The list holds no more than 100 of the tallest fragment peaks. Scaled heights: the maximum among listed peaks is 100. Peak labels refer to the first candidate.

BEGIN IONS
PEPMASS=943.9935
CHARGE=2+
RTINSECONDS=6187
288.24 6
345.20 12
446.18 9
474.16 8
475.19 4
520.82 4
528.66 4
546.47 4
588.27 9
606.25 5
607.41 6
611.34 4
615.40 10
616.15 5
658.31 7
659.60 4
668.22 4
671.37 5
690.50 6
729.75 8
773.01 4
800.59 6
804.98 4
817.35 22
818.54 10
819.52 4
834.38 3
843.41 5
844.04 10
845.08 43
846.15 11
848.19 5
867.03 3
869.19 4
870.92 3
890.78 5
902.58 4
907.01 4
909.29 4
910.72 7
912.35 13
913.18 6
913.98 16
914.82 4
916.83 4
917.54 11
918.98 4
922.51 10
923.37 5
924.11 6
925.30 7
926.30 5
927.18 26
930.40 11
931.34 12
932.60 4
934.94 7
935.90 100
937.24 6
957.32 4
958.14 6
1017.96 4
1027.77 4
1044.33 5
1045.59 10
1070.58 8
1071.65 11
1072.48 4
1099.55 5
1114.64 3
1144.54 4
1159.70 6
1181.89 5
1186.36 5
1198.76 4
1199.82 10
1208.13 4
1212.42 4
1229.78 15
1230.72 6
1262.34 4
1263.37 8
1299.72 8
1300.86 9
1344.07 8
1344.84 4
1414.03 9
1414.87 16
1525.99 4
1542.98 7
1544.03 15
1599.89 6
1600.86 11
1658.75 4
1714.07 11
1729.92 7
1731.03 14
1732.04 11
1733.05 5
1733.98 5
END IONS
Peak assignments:
* 288.24 = y2 +LR
* 658.31 = y5 +LQE
* 843.41 = y7 +NA
* 1070.58 = y9 +LN
* 1198.76 = y10 +Q
* 1299.72 = y11 +T
* 345.20 = b1 +(tmt)-D
* 474.16 = b2 +E
* 588.27 = b3 +N
* 817.35 = b5 +TQ
* 930.40 = b6 +L
* 1229.78 = b9 +NNA
* 1599.89 = b12 +LQE
* 671.37 = b4-18
* 912.35 = b6-18
* 446.18 = a2
* 902.58 = a6
* 935.90 = p-17^2
* 818.54 = b5+i
* 913.18 = b6-18+i
* 1230.72 = b9+i
Interpretation: (tmt)-DENTQLNNALQELR
Confidence in the match: 99%
Modifications: a TMT 6/10/11-plex tag on the N-terminus
Chemical formula: C75[13C]4H132N23[15N]O29
Precursor mass error: +1.5 ppm
Backbone bonds with an ion: 9 of 13
Organism: Paratrimastix pyriformis
Precursor neutral mass: 1885.972 Da
Order not shown by the fragments: N8-A9, L10-E12, L13-R14

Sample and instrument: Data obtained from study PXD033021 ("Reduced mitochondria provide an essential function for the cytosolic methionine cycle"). The biological source of the sample is Paratrimastix pyriformis. Experimental condition: material: cells; tmt channels: differential centrifugation subcellular fractions (LOPIT). Peptides were generated by digestion with trypsin. Fragmentation was carried out by CID, with Orbitrap Fusion as the instrument. Fragment tolerance: 0.5 m/z.